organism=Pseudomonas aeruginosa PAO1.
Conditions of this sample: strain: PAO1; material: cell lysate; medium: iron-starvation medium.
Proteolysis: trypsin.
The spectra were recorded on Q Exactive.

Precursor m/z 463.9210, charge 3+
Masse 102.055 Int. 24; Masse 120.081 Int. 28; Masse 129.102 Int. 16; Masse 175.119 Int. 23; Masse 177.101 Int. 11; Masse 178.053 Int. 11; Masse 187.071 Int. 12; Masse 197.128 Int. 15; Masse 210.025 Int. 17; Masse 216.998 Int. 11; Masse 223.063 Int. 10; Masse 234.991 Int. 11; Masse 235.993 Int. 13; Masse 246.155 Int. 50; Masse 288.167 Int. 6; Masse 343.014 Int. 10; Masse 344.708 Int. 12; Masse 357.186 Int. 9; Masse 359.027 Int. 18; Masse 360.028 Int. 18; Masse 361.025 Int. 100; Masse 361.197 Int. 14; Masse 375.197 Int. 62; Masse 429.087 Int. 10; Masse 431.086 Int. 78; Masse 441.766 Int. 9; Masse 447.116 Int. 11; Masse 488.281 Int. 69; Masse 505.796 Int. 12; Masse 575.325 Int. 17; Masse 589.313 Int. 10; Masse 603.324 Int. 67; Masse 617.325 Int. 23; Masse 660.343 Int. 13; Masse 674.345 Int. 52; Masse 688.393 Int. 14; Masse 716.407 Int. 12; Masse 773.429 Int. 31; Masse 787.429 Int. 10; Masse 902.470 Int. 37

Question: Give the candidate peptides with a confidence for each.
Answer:
1. GFRIELGEIEAR 99%

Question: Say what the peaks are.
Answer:
175.12,y1
246.16,y2
375.20,y3
488.28,y4
617.33,y5
674.35,y6
787.43,y7
361.20,b3
603.32,b5
716.41,b6
773.43,b7
902.47,b8
357.19,y3-H2O
177.10,a2
575.33,a5
187.07,int. GE
102.06,immonium E
120.08,immonium F

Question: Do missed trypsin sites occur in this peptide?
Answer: 1, on the C-terminal side of R3.